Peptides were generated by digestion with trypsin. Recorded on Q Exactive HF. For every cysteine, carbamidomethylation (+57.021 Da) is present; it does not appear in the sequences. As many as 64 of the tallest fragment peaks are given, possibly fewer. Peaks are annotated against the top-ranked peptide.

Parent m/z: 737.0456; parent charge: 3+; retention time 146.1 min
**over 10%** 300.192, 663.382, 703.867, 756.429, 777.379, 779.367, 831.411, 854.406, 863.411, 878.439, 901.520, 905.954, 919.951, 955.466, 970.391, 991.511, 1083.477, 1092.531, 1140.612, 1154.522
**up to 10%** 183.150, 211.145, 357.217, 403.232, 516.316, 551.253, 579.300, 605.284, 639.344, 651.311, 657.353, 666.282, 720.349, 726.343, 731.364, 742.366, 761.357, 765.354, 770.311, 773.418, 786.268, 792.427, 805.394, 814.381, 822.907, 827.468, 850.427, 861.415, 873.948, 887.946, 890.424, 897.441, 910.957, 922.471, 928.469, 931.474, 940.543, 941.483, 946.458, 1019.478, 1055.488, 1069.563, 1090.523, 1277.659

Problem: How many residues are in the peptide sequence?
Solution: Length: 22 residues.

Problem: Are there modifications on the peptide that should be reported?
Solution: Yes, list oxidation on M15.

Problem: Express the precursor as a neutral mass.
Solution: Applying (m/z − 1.00728) × 3 yields 2208.115 Da.

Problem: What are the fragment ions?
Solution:
183.150	int(PL-CO)
211.145	int(PL)
300.192	y3
357.217	b3
639.344	b13²⁺
657.353	b7
703.867	b14²⁺
731.364	precursor-NH3³⁺
756.429	b8
777.379	b15²⁺
827.468	b9
854.406	b17-H2O²⁺
863.411	b17²⁺
910.957	b18-H2O²⁺
919.951	b18²⁺
940.543	b10
946.458	b19-H2O²⁺
955.466	b19²⁺
1140.612	b12
1277.659	b13

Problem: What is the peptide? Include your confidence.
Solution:
1. KLDGATAVALEAHEM[Oxidation]GDLAPLA - firm, 99%
Likely also present: LGEHNIDVLEGNEQFINAAK, charge 3, m/z 737.71; its peaks: y4 403.232, y5 516.316, b5 551.253, y6 663.382, b7 779.367, b8 878.439